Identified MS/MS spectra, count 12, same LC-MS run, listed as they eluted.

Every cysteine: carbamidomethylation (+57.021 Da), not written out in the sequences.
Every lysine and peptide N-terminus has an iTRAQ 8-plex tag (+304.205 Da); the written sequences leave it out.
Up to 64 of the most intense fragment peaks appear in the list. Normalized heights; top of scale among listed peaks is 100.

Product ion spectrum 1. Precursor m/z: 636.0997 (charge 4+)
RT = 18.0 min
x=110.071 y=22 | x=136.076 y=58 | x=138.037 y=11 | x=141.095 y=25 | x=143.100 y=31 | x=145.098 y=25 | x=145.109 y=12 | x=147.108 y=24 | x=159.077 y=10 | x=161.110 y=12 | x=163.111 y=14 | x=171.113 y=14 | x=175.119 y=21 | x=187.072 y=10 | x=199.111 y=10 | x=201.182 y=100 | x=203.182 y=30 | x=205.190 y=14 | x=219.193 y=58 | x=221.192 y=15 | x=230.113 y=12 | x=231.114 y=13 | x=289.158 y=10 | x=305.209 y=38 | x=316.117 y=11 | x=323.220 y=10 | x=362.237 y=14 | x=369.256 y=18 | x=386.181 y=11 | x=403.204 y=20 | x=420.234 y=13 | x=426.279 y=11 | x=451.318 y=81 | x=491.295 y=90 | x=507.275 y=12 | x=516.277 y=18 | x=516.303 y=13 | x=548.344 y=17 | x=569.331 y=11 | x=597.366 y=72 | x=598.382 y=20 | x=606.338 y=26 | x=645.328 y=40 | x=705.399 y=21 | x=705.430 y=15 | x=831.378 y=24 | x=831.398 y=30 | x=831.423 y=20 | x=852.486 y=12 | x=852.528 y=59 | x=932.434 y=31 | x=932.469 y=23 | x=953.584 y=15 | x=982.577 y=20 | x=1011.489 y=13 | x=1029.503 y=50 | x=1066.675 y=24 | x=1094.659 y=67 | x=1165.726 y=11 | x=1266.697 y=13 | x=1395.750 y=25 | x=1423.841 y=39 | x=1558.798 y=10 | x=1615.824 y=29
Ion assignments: {"451.32": "y1", "598.38": "y2", "362.24": "b1", "569.33": "b5^2", "1266.70": "b6", "1395.75": "b7", "1558.80": "b8", "1615.82": "b9", "136.08": "Imm-Y", "305.21": "tag ion"}
Assignment: GLKDDEEYGVTQFK
Estimated probability: 0.90
Could also be: KNEIVFTAPTGEEINNR via the M+1 peak (0.05)
More than one sequence is compatible with the scan.
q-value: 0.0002
Protein: Glycosyltransferase (Ahy_B04g073551, A0A444ZQY2)

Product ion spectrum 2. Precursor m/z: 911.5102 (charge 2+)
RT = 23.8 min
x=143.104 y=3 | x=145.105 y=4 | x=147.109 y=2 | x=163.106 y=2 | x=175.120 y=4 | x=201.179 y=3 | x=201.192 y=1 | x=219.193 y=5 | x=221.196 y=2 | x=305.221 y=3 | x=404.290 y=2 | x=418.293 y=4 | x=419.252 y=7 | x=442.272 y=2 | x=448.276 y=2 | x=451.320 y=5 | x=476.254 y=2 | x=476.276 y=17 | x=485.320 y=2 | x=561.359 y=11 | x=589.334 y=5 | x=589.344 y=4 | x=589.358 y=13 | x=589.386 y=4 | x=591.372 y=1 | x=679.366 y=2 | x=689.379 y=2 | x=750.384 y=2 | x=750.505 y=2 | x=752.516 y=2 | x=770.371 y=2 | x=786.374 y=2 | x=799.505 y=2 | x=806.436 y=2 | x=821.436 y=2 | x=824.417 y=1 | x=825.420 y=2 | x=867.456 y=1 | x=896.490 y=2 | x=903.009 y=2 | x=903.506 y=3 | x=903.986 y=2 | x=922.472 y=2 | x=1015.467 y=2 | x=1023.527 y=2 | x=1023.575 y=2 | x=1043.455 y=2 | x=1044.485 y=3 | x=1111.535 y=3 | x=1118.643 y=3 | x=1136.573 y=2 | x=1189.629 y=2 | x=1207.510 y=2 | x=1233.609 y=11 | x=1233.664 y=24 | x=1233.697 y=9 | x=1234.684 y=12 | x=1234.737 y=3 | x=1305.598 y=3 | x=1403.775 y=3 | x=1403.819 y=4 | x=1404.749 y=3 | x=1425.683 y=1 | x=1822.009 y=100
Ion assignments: {"175.12": "y1", "750.38": "y7", "821.44": "y8", "922.47": "y9", "1023.53": "y10", "1233.66": "y12", "1403.78": "y14", "419.25": "b1", "476.28": "b2", "589.36": "b3", "799.51": "b5", "448.28": "a2", "561.36": "a3", "903.01": "p-NH3^2", "1822.01": "p", "903.51": "p-NH3^2+i"}
Assignment: NGIPLTTAAAANFTR
Estimated probability: 0.99
Could also be: none in contention
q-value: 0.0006

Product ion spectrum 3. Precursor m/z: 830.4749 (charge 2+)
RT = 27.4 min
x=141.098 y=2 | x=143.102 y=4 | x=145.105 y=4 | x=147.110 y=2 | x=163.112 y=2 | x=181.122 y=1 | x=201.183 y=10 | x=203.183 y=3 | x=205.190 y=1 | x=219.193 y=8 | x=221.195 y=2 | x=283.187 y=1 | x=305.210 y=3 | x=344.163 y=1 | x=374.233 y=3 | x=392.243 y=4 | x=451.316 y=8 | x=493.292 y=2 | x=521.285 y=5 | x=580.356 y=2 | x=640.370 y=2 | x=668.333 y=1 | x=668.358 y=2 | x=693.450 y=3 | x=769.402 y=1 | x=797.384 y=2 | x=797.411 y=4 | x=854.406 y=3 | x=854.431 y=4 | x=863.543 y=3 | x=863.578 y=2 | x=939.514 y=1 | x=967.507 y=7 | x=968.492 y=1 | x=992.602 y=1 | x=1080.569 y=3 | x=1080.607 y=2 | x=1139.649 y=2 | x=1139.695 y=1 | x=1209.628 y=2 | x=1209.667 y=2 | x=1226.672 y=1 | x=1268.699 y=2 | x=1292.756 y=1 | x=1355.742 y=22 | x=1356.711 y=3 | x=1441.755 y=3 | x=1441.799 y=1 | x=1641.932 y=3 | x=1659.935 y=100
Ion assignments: {"451.32": "y1", "580.36": "y2", "693.45": "y3", "863.54": "y5", "992.60": "y6", "1139.65": "y7", "1268.70": "y8", "392.24": "b1", "521.29": "b2", "668.36": "b3", "797.41": "b4", "854.43": "b5", "967.51": "b6", "1080.57": "b7", "1209.63": "b8", "493.29": "a2", "640.37": "a3", "769.40": "a4", "1659.94": "p", "305.21": "tag ion"}
Assignment: SEFEGLLEK
Estimated probability: 0.99
Could also be: none in contention
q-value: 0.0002

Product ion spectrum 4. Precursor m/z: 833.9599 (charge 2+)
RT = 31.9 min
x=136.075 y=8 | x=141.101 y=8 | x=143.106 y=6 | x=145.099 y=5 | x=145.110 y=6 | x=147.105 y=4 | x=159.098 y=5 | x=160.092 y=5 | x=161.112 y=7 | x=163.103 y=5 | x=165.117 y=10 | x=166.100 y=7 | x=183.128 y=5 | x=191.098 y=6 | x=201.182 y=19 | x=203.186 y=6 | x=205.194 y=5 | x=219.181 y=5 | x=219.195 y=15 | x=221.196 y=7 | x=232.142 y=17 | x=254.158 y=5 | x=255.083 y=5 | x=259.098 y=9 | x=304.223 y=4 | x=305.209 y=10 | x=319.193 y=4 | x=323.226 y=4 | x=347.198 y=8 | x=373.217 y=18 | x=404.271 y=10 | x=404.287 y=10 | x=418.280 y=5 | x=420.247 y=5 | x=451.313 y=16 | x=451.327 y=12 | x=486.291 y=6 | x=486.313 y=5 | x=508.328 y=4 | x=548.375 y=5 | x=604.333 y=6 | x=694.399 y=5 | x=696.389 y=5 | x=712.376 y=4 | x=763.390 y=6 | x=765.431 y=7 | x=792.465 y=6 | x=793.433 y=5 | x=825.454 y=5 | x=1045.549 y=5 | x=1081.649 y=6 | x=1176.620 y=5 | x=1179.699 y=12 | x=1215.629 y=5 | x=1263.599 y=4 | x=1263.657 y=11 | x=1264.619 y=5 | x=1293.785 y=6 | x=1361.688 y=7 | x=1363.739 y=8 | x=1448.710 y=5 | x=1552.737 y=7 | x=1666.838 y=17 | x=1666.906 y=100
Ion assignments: {"232.14": "y2", "1045.55": "y11", "1176.62": "y12", "1263.66": "y13", "404.29": "b1", "792.47": "b5", "604.33": "b3-H2O", "825.45": "p-NH3^2"}
Assignment: VSMAVIGTISGDGR
Estimated probability: 0.90
Could also be: none in contention
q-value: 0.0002

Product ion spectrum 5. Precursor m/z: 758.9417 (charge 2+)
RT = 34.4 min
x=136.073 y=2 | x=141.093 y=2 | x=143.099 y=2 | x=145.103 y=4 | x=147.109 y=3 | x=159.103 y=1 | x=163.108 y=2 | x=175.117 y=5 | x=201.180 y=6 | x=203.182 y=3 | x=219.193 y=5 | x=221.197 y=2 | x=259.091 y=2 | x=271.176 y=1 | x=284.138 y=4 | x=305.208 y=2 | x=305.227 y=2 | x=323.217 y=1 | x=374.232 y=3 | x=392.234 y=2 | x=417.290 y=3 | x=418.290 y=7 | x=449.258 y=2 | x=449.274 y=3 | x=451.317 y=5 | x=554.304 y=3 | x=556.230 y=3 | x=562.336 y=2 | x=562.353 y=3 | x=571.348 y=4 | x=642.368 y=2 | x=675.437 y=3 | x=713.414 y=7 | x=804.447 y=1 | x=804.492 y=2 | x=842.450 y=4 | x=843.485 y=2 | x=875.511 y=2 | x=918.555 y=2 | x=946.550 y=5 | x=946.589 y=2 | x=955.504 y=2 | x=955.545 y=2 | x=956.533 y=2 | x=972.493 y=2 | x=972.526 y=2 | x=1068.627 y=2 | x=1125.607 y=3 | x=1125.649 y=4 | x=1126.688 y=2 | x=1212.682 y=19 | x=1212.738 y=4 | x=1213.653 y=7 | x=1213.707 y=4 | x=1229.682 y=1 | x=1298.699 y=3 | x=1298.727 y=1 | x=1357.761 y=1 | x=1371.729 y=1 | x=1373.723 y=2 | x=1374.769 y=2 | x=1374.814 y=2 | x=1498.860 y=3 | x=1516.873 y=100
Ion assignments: {"175.12": "y1", "642.37": "y5", "713.41": "y6", "842.45": "y7", "955.55": "y8", "1068.63": "y9", "1125.65": "y10", "449.27": "b2", "562.35": "b3", "675.44": "b4", "804.49": "b5", "875.51": "b6", "946.55": "b7", "1229.68": "b9", "271.18": "y2-NH3", "554.30": "y4-NH3", "918.56": "a7"}
Assignment: SGLIEAAPWIR
Estimated probability: 0.99
Could also be: none in contention
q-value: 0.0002

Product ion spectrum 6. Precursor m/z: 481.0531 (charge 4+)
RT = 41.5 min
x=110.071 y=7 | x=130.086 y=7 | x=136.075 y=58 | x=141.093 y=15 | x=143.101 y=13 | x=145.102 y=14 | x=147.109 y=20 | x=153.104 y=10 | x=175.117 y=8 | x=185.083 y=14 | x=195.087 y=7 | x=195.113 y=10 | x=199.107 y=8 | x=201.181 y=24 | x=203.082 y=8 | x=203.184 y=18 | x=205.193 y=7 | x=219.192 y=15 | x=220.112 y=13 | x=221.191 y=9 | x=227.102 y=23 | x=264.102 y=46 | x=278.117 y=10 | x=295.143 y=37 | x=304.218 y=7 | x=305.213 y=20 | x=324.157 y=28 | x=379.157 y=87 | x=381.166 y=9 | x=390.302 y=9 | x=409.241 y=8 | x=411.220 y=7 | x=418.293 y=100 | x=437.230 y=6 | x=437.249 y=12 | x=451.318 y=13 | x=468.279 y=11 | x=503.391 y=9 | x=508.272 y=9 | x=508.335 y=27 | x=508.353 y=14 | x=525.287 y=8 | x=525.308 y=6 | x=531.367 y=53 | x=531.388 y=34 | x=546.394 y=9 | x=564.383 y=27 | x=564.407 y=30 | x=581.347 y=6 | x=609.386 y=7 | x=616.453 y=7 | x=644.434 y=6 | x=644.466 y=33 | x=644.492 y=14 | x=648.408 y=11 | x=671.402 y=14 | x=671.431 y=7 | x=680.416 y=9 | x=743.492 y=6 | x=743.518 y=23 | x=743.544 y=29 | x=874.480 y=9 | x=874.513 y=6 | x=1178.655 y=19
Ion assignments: {"451.32": "y1", "508.34": "y2", "671.40": "y3", "1178.66": "y8", "418.29": "b1", "531.39": "b2", "644.47": "b3", "743.54": "b4", "390.30": "a1", "503.39": "a2", "324.16": "int(PPE)", "411.22": "int(PELA)", "508.27": "int(PPELA)", "136.08": "Imm-Y", "305.21": "tag ion"}
Assignment: LLIVPPELAYGK
Estimated probability: 0.99
Could also be: none in contention
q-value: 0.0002
Protein: peptidylprolyl isomerase (Ahy_A02g005561, A0A445E752)

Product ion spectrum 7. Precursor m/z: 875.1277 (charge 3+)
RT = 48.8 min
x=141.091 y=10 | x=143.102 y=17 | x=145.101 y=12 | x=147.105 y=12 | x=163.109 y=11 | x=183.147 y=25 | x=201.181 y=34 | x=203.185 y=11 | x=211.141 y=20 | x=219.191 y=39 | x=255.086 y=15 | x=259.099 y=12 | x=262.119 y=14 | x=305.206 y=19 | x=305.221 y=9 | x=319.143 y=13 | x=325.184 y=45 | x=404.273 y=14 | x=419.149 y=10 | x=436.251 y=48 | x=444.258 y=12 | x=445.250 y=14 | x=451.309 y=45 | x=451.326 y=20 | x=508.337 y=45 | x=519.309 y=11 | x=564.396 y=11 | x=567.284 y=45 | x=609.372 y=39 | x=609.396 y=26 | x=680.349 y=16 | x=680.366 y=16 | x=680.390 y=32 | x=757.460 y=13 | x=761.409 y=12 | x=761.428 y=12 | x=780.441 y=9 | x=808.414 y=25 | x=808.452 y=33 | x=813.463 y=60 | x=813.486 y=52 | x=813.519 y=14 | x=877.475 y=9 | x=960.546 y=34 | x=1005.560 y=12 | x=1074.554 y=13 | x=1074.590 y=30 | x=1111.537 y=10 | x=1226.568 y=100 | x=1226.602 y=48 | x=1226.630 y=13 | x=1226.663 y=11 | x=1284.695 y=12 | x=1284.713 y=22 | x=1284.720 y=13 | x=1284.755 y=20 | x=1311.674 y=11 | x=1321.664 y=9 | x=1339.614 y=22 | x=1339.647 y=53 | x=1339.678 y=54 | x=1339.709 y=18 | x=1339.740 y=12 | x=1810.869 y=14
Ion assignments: {"451.33": "y1", "508.34": "y2", "609.40": "y3", "813.49": "y5", "960.55": "y6", "1074.59": "y7", "1284.72": "y9", "436.25": "b1", "567.28": "b2", "680.39": "b3", "808.45": "b4", "1111.54": "b7", "1226.57": "b8", "1339.65": "b9", "1810.87": "b13", "877.48": "b5-H2O", "1321.66": "b9-H2O", "780.44": "a4", "325.18": "int(PLN)"}
Assignment: MMLQSTDDLPLNFGFTGK
Estimated probability: 0.99
Could also be: none in contention
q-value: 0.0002

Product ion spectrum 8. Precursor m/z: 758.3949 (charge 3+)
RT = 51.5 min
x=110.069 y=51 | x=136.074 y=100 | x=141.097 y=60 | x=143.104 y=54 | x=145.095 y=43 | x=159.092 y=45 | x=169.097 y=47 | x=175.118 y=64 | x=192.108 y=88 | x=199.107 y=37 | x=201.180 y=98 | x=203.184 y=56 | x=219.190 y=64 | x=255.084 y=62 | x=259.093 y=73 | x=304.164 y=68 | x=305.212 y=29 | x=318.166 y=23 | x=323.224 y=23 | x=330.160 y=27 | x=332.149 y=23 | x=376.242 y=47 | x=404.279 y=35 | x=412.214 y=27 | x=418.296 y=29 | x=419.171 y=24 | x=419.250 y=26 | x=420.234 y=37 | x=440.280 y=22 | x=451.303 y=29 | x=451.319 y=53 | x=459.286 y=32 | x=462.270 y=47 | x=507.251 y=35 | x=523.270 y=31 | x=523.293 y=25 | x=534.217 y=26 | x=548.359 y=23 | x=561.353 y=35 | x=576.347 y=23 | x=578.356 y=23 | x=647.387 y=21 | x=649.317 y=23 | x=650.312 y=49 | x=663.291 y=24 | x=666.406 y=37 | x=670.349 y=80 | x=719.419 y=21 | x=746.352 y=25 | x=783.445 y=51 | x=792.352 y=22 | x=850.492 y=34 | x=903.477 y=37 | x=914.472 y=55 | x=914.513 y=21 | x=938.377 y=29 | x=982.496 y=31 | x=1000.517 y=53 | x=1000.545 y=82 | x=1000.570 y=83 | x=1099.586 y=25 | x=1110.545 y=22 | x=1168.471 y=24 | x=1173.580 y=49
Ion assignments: {"175.12": "y1", "462.27": "y4", "903.48": "y8", "1000.55": "y9", "376.24": "b1", "523.29": "b2", "670.35": "b3", "783.45": "b4", "914.47": "b5", "459.29": "b2-CH4SO", "305.21": "tag ion"}
Assignment: AM(ox)FLMMEVPENVVLSSR
Estimated probability: 0.99
Could also be: none in contention
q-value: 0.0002

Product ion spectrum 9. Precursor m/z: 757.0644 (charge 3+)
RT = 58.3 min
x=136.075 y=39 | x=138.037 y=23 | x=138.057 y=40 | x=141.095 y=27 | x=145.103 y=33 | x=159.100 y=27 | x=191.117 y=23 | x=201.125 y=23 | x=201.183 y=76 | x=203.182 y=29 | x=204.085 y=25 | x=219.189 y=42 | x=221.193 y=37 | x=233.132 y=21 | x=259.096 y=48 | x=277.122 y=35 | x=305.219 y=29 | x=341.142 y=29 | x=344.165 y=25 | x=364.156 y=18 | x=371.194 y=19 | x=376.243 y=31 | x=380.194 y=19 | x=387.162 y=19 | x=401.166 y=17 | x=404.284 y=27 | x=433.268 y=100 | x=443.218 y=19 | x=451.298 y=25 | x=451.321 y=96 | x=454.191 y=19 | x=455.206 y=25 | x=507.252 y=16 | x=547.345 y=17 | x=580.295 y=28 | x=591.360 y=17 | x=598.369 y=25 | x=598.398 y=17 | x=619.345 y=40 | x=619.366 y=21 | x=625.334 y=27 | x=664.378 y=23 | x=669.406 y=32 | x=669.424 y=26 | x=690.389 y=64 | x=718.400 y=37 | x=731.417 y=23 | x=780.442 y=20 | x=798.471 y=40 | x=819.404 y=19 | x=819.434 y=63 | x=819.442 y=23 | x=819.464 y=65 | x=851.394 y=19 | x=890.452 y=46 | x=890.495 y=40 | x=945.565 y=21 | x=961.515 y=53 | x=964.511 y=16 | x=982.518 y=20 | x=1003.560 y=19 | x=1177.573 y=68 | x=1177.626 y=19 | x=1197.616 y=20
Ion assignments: {"451.32": "y1", "598.40": "y2", "669.42": "y3", "798.47": "y4", "433.27": "b1", "619.35": "b2", "690.39": "b3", "819.43": "b4", "890.45": "b5", "961.52": "b6", "1177.57": "b8", "780.44": "y4-H2O", "591.36": "a2"}
Assignment: QWAEAATDFFEAFK
Estimated probability: 0.99
Could also be: none in contention
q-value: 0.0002

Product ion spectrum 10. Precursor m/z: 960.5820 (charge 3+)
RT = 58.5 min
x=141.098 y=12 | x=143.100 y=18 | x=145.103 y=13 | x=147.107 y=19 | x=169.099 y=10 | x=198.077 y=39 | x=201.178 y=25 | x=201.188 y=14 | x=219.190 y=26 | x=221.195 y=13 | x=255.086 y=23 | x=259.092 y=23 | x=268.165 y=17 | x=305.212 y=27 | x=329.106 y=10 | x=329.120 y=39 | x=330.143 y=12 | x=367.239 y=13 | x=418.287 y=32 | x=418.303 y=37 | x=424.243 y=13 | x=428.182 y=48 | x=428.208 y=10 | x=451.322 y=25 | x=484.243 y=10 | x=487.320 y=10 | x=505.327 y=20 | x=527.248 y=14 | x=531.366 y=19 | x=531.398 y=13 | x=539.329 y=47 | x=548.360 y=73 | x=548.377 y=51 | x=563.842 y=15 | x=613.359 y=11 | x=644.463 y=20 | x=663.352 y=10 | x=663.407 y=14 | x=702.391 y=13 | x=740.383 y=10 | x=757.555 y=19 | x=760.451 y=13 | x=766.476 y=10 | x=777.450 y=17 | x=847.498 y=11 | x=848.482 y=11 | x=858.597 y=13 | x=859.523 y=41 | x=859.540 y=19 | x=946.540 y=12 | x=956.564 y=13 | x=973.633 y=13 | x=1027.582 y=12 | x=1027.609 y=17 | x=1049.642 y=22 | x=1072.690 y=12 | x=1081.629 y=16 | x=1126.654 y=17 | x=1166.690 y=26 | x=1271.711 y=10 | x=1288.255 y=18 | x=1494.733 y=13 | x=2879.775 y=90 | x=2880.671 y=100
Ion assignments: {"451.32": "y1", "548.38": "y2", "663.41": "y3", "418.30": "b1", "644.46": "b3", "757.56": "b4", "858.60": "b5", "973.63": "b6", "1072.69": "b7", "1166.69": "b16^2"}
Assignment: LILLTDVAGILENKDDPK
Estimated probability: 0.99
Could also be: none in contention
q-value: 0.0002

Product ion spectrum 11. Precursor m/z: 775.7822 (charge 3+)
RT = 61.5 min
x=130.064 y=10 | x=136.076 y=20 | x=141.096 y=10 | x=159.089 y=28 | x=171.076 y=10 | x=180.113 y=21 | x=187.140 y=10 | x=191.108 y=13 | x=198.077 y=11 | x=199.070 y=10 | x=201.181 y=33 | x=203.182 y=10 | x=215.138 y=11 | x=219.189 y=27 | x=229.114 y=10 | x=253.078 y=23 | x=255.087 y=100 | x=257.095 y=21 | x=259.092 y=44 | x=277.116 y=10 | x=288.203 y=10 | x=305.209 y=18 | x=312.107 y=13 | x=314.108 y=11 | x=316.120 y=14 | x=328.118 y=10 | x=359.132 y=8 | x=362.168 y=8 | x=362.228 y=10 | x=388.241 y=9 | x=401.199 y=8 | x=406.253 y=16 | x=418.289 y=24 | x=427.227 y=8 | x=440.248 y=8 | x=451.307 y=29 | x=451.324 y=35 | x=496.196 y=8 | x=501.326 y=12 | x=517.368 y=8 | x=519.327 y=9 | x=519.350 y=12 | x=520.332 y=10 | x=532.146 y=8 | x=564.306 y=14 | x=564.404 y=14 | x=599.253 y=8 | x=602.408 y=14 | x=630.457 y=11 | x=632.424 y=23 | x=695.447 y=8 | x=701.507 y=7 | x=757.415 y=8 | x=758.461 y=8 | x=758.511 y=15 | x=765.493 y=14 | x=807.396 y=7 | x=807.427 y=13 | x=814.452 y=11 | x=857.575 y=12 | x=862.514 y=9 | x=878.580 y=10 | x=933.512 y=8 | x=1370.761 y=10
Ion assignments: {"451.32": "y1", "564.40": "y2", "695.45": "y3", "418.29": "b1", "517.37": "b2", "630.46": "b3", "758.51": "b5", "857.58": "b6", "1370.76": "b10-H2O"}
Assignment: LVLAGVWDETIEMLK
Estimated probability: 0.90
Could also be: none in contention
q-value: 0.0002

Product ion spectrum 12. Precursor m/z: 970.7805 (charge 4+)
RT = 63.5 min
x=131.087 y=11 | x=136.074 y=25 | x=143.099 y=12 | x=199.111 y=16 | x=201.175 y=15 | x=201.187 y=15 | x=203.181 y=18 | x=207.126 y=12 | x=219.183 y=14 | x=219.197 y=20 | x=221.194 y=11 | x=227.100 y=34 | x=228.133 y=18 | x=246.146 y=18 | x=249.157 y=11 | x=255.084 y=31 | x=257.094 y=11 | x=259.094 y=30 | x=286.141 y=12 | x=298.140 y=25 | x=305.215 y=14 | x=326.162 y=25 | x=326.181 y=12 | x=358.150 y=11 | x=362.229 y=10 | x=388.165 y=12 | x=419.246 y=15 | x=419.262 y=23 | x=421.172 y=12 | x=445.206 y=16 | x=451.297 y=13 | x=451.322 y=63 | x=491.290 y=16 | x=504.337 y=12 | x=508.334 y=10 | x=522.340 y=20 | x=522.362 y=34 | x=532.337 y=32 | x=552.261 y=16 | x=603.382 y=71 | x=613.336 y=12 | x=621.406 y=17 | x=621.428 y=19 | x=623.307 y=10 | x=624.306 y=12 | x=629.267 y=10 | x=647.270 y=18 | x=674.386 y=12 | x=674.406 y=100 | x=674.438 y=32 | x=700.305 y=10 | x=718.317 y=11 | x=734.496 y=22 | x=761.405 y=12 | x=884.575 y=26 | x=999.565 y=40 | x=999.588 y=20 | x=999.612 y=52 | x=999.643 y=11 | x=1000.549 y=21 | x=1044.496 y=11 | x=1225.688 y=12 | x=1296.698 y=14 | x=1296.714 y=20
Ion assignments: {"451.32": "y1", "522.36": "y2", "621.43": "y3", "734.50": "y4", "419.26": "b1", "532.34": "b2", "603.38": "b3", "674.41": "b4", "999.59": "b7", "1225.69": "b9", "1296.71": "b10", "504.34": "a2", "286.14": "int(DAV)", "298.14": "int(PEA)", "421.17": "int(AFSD)", "623.31": "int(PLDPEA)", "647.27": "int(PEAFSD)", "136.07": "Imm-Y", "305.22": "tag ion"}
Assignment: NIAAPLDPEAFSDAVVQIYLDNAGDLELVAK
Estimated probability: 0.90
Could also be: none in contention
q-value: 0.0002
Protein: W2 domain-containing protein (Ahy_A09g043915, A0A445BJG7)

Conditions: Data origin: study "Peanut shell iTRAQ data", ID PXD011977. Organism of origin: Arachis hypogaea. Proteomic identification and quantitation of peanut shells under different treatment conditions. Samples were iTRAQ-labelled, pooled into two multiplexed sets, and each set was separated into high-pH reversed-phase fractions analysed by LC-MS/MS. The sample: run type: fraction series; material: shell; extract: high-pH reversed-phase peptide fraction; itraq channels: mixed treatment conditions. The protein sample was treated with trypsin for digestion. What were the spectra measured on? TripleTOF 5600.